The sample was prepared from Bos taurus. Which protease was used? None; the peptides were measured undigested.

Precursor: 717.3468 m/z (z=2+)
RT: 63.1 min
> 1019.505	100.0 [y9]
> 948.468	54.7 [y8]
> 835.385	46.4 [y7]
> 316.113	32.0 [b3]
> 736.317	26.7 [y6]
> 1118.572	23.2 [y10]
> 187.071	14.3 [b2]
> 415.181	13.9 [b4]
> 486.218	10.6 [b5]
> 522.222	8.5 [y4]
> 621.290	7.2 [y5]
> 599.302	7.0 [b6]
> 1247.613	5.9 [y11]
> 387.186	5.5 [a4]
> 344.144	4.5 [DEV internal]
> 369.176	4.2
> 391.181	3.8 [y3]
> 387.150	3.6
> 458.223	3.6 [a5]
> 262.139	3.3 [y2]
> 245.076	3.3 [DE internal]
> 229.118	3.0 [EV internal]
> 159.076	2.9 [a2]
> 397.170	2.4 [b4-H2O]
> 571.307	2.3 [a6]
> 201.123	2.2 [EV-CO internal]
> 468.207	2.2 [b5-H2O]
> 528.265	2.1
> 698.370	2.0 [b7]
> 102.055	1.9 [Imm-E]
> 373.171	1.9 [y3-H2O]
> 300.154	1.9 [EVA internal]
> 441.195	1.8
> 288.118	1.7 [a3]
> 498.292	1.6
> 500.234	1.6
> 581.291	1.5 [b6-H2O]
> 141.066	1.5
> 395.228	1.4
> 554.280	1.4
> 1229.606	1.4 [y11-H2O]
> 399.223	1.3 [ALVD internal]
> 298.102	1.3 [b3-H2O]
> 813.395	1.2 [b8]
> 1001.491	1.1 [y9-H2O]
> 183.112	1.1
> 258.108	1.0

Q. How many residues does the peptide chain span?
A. The peptide has 13 residues.

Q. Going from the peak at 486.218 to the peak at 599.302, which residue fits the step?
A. The observed gap, 113.084, agrees with the residue mass of leucine or isoleucine (L/I), 113.084.

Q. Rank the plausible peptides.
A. ADEVALVDVMEDK, 99%

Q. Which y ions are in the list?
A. y2, y3, y4, y5, y6, y7, y8, y9, y10 and y11.

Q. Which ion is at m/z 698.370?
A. m/z 698.370: b7, the first 7 residues (ADEVALV), charge 1+.

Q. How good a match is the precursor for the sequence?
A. Since the calculated m/z is 717.3451, the error works out to +2.4 ppm.